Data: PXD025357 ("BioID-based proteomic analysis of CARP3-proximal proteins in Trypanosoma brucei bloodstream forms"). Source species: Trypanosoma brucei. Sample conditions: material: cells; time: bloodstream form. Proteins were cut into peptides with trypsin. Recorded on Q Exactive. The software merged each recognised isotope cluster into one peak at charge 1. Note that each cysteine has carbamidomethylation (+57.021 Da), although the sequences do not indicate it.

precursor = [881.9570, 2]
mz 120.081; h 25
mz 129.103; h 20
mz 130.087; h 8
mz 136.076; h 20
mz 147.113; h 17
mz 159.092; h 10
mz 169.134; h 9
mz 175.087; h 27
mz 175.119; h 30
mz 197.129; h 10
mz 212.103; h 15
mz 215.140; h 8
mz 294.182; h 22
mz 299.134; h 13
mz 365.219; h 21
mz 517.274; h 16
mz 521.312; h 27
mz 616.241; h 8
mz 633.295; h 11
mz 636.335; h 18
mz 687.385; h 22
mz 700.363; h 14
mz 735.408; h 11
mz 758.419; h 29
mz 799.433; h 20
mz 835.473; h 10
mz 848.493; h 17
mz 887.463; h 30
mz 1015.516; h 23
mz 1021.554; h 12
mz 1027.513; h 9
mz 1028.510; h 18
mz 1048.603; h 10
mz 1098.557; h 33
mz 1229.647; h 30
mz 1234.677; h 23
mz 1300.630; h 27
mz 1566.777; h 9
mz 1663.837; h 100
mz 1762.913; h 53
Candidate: VPGGSMGESILVDGVAFK (0.99)
Modified residues: none; Calculated mass: 1761.8971 Da; Error: +1.3 ppm; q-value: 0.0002; Order taken from the database: G3-M6, G7-E8, S9-I10, G14-V15
Peak labels:
mz 120.081; h 25; label immonium F
mz 129.103; h 20; label y1-H2O
mz 130.087; h 8; label y1-NH3
mz 136.076; h 20; label n/a
mz 147.113; h 17; label y1
mz 159.092; h 10; label n/a
mz 169.134; h 9; label a2
mz 175.087; h 27; label n/a
mz 175.119; h 30; label n/a
mz 197.129; h 10; label b2
mz 212.103; h 15; label int(PGG)
mz 215.140; h 8; label n/a
mz 294.182; h 22; label y2
mz 299.134; h 13; label int(PGGS)
mz 365.219; h 21; label y3
mz 517.274; h 16; label n/a
mz 521.312; h 27; label y5
mz 616.241; h 8; label n/a
mz 633.295; h 11; label n/a
mz 636.335; h 18; label y6
mz 687.385; h 22; label n/a
mz 700.363; h 14; label n/a
mz 735.408; h 11; label y7
mz 758.419; h 29; label n/a
mz 799.433; h 20; label n/a
mz 835.473; h 10; label n/a
mz 848.493; h 17; label y8
mz 887.463; h 30; label n/a
mz 1015.516; h 23; label n/a
mz 1021.554; h 12; label n/a
mz 1027.513; h 9; label n/a
mz 1028.510; h 18; label b11
mz 1048.603; h 10; label y10
mz 1098.557; h 33; label n/a
mz 1229.647; h 30; label n/a
mz 1234.677; h 23; label y12
mz 1300.630; h 27; label n/a
mz 1566.777; h 9; label y16
mz 1663.837; h 100; label y17
mz 1762.913; h 53; label precursor